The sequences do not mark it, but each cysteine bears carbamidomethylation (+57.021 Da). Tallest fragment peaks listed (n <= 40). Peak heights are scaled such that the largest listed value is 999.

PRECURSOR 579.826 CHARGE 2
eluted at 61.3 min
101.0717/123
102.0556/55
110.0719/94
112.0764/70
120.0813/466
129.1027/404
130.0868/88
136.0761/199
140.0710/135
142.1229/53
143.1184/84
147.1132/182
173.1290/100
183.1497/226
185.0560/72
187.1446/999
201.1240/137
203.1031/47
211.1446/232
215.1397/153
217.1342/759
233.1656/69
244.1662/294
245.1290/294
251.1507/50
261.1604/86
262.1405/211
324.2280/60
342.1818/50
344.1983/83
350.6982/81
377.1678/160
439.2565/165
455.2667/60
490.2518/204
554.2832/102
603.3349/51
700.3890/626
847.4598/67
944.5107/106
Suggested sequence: TLPFPIIDDK [99%]
Chemical formula: C55H87N11O16
Calculated monoisotopic mass: 1157.6332 Da
Matched intensity: 77%
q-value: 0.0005
Observed mass: 1157.637 Da
Peptide ends: one end was not made by the enzyme
Stretches of unproven order: T1-L2
Ion assignments: 147.1132 = y1, 262.1405 = y2, 377.1678 = y3, 490.2518 = y4, 603.3349 = y5, 700.3890 = y6, 350.6982 = y6(2+), 847.4598 = y7, 944.5107 = y8, 215.1397 = b2, 129.1027 = y1-H2O, 130.0868 = y1-NH3, 342.1818 = y6-NH3(2+), 187.1446 = a2, 183.1497 = int(LP-CO), 211.1446 = int(LP), 217.1342 = int(PF-CO), 245.1290 = int(PF), 324.2280 = int(PII), 439.2565 = int(PIID), 455.2667 = int(LPFP), 554.2832 = int(PIIDD), 120.0813 = Imm-F

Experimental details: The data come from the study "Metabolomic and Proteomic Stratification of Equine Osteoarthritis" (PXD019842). The biological source of the sample is Equus caballus. Conditions of this sample: material: synovial fluid; extract: ProteoMiner depleted. The enzyme used for digestion was trypsin. The measurements were made on Q Exactive.